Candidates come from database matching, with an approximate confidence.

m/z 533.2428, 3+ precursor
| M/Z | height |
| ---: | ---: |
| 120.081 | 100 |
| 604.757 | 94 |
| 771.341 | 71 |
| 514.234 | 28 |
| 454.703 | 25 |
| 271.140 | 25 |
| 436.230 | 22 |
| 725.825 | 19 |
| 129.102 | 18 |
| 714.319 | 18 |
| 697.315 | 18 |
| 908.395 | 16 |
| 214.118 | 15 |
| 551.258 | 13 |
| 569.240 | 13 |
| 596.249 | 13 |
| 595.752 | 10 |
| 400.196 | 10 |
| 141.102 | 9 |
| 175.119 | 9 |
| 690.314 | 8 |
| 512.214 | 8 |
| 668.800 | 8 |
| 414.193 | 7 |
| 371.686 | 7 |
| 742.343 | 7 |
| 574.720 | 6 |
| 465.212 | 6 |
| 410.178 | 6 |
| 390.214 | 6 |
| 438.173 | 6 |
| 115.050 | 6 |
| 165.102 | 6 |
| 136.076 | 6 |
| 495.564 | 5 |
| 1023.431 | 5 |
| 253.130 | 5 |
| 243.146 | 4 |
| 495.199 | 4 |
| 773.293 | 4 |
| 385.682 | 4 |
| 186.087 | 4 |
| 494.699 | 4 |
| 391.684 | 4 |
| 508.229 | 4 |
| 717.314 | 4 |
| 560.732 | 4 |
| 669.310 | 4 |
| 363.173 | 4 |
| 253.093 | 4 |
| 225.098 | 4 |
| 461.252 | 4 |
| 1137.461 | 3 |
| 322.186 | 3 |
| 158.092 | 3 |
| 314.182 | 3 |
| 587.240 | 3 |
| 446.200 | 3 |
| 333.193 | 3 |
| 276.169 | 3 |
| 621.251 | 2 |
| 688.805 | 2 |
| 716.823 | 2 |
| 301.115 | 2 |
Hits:
1) FK(gg)ANDHGYDNFR, probability 99%
Intensity explained: 68%
Backbone bonds with an ion: 11 of 11
Measured neutral mass: 1596.707 Da
Labelled peaks: y1 at 175.119, y2 at 322.186, y3 at 436.230, y4 at 551.258, y5 at 714.319, y6 at 771.341, y7 at 908.395, y7++ at 454.703, y8 at 1023.431, y8++ at 512.214, y9 at 1137.461, y9++ at 569.240, y10++ at 604.757, y11++ at 725.825, b2 at 390.214, b3 at 461.252, b5 at 690.314, b6++ at 414.193, y1-NH3 at 158.092, y9-NH3++ at 560.732, y10-H2O++ at 595.752, y10-NH3++ at 596.249, y11-H2O++ at 716.823, y11-NH3++ at 717.314, internal-AN at 186.087, internal-DH-CO at 225.098, internal-DH at 253.093, internal-AND at 301.115, internal-K(gg)A at 314.182, internal-ANDH at 438.173, immonium F at 120.081, immonium Y at 136.076

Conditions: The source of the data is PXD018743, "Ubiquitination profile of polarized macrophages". In terms of species, the sample is from Mus musculus. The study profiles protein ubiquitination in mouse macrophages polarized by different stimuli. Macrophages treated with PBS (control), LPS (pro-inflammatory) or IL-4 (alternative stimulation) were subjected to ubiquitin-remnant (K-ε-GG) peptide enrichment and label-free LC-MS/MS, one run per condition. Conditions of this sample: material: macrophages; treatment: lipopolysaccharide; extract: K-ε-GG ubiquitin remnant peptide enrichment. Protease: trypsin. For these measurements the instrument was Q Exactive and fragmentation was done by HCD.